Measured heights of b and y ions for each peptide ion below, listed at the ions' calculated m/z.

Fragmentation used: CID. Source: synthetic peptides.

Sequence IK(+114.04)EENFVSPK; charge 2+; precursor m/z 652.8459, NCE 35
244.166 12 y2
331.198 25 y3
356.229 12 b2
430.266 5 y4
485.272 9 b3
577.334 7 y5
596.304 65 y9++
614.314 4 b4
691.377 10 y6
728.357 2 b5
820.420 22 y7
875.426 4 b6
949.463 100 y8
974.494 19 b7
1061.526 17 b8
1191.600 2 y9

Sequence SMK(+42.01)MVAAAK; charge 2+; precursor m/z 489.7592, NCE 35
147.113 4 y1
218.150 5 y2
219.080 16 b2
230.150 2 y5++
260.617 3 b4++
289.187 12 y3
345.669 39 b6++
360.224 26 y4
380.723 76 y7++
389.185 41 b3
416.706 3 b8++
446.243 12 y8++
459.293 27 y5
520.226 8 b4
590.333 67 y6
619.294 9 b5
690.331 9 b6
760.439 100 y7
761.368 31 b7
832.406 15 b8

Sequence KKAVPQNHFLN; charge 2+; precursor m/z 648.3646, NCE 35
246.145 2 y2
257.197 9 b2
262.681 1 b5++
326.711 4 b6++
328.234 3 b3
383.732 1 b7++
393.213 3 y3
427.303 42 b4
435.217 1 y7++
452.262 3 b8++
484.751 3 y8++
520.270 2 y9++
524.355 4 b5
525.796 33 b9++
530.272 6 y4
582.338 100 b10++
584.317 27 y10++
766.457 5 b7
772.374 3 y6
869.426 78 y7
903.516 9 b8
968.495 6 y8
1039.532 10 y9
1050.584 6 b9
1163.668 1 b10
1167.627 3 y10

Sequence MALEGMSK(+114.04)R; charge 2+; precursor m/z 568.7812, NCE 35
175.119 11 y1
203.085 14 b2
316.169 27 b3
318.168 2 y4++
346.679 2 y5++
411.200 6 y6++
417.257 17 y2
445.212 24 b4
467.742 78 y7++
481.725 5 b8++
502.233 17 b5
503.261 26 y8++
504.289 47 y3
633.273 10 b6
635.329 19 y4
692.351 100 y5
720.305 5 b7
821.393 58 y6
934.477 22 y7
962.443 6 b8
1005.515 4 y8

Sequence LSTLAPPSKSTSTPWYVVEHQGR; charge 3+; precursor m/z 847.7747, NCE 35
360.199 2 y3
412.722 1 y7++
486.292 3 b5
494.254 2 y8++
497.258 6 y4
626.300 7 y5
635.820 13 y10++
680.398 1 b7
686.344 19 y11++
725.369 11 y6
823.900 3 y14++
824.437 10 y7
908.978 2 b17++
931.463 2 y16++
979.990 6 y17++
987.501 6 y8
1028.516 100 y18++
1064.035 14 y19++
1091.563 2 b20++
1120.577 2 y20++
1171.100 2 y21++
1173.580 1 y9
1270.633 4 y10
1271.684 7 b13

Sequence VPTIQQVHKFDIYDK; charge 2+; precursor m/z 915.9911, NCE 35
262.140 2 y2
298.176 2 b3
411.260 2 b4
425.203 10 y3
538.287 18 y4
539.319 9 b5
589.838 1 b10++
647.351 6 b11++
653.314 8 y5
667.377 7 b6
703.893 13 b12++
710.865 2 y11++
766.446 10 b7
767.407 13 y12++
785.425 17 b13++
800.383 20 y6
817.930 12 y13++
842.938 100 b14++
866.457 32 y14++
903.505 10 b8
928.477 8 y7
1031.600 12 b9
1065.536 24 y8
1164.605 10 y9
1178.668 4 b10
1292.663 6 y10
1293.695 28 b11
1406.779 16 b12
1420.722 6 y11
1533.806 2 y12
1569.842 5 b13
1634.854 3 y13
1684.869 1 b14

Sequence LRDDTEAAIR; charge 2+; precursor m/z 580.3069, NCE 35
175.119 15 y1
270.192 13 b2
288.203 12 y2
359.240 8 y3
385.219 20 b3
401.190 4 b7++
430.277 62 y4
436.709 4 b8++
445.714 2 y8++
493.251 6 b9++
500.246 91 b4
523.765 5 y9++
559.320 14 y5
601.294 6 b5
660.367 100 y6
730.337 52 b6
775.394 31 y7
801.374 15 b7
872.411 61 b8
890.421 66 y8
985.495 44 b9

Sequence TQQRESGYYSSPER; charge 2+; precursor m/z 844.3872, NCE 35
358.172 3 b3
401.214 29 y3
488.246 25 y4
514.273 24 b4
523.233 3 y9++
557.252 3 b9++
575.278 34 y5
643.316 31 b5
644.284 5 b11++
665.805 15 y11++
730.348 31 b6
738.342 47 y6
757.331 3 b13++
787.369 8 b7
793.863 20 y13++
901.405 19 y7
950.433 31 b8
958.427 47 y8
1045.458 100 y9
1113.496 37 b9
1174.501 75 y10
1200.528 34 b10
1287.560 76 b11
1513.655 75 b13

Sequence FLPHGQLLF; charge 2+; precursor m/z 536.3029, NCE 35
166.086 21 y1
261.160 17 b2
279.170 17 y2
392.254 3 y3
397.221 20 b7++
406.227 8 y7++
453.763 100 b8++
462.769 2 y8++
495.271 5 b4
520.313 1 y4
577.334 2 y5
680.352 14 b6
714.393 2 y6
793.436 50 b7
811.446 61 y7
906.520 74 b8